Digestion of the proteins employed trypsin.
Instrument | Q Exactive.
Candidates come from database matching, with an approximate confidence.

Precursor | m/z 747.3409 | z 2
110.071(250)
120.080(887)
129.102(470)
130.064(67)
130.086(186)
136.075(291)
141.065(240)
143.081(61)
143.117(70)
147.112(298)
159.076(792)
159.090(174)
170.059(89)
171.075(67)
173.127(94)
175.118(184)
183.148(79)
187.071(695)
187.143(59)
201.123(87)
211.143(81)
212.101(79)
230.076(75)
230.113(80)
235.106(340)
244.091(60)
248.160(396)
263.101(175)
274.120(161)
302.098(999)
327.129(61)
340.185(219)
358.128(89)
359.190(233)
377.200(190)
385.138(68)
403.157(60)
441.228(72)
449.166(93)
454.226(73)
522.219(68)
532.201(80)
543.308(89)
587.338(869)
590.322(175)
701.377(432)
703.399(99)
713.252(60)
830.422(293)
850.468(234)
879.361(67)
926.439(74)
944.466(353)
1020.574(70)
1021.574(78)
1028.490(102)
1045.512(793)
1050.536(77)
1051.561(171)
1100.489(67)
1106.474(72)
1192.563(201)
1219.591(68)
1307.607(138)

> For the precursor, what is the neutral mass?
Computed: 1492.667 Da. Method: (m/z − 1.00728) × 2.

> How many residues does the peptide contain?
13 residues in total.

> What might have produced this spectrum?
N[Deamidated]ADFTNENPLETK
Conf.: high, 98%

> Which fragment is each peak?
147.112: y1
248.160: y2
377.200: y3
587.338: y5
701.377: y6
830.422: y7
944.466: y8
1045.512: y9
1307.607: y11
187.071: b2
302.098: b3
449.166: b4
129.102: y1-H2O
130.086: y1-NH3
359.190: y3-H2O
1028.490: y9-NH3
532.201: b5-H2O
159.076: a2
183.148: int(PL-CO)
211.143: int(PL)
212.101: int(NP)
235.106: int(DF-CO)
244.091: int(NE)
263.101: int(DF)
340.185: int(PLE)
454.226: int(ENPL)
120.080: Imm-F

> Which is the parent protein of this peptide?
Sodium/potassium-transporting ATPase subunit alpha (MEDL_63208, A0A8S3V086), residues 238 to 250 (not unique: other genes encoding it, 1).